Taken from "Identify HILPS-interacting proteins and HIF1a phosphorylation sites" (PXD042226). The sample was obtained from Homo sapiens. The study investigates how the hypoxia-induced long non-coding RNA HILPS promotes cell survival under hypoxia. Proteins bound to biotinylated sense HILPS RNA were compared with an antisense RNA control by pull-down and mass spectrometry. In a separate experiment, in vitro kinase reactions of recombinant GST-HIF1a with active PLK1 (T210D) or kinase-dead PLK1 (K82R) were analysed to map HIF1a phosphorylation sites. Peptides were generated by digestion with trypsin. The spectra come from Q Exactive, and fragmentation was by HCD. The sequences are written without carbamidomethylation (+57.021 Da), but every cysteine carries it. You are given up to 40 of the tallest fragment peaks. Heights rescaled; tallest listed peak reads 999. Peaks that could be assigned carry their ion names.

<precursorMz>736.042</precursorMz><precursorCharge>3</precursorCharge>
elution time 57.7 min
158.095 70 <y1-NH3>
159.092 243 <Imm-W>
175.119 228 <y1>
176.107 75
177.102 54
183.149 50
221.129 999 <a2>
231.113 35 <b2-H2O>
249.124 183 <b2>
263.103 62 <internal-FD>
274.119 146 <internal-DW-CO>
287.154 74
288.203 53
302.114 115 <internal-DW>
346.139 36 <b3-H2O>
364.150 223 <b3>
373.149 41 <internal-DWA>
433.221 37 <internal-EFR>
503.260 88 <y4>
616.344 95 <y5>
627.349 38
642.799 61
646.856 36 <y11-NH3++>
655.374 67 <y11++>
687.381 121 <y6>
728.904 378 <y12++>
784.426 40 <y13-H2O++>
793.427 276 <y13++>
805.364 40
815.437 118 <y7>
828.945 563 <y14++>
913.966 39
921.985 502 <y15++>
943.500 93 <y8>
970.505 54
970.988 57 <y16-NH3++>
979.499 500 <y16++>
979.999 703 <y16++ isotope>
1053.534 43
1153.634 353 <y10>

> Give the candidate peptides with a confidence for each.
  TFDWAEFRPIQQALAQER, probability 99%

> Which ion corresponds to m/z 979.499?
Assignment for m/z 979.499: y16++, i.e. the last 16 residues (DWAEFRPIQQALAQER), charge 2+.

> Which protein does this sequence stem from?
Myosin phosphatase Rho-interacting protein (MPRIP, Q6WCQ1), residues 542 to 559.

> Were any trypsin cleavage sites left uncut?
There are none.

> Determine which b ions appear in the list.
b2 and b3.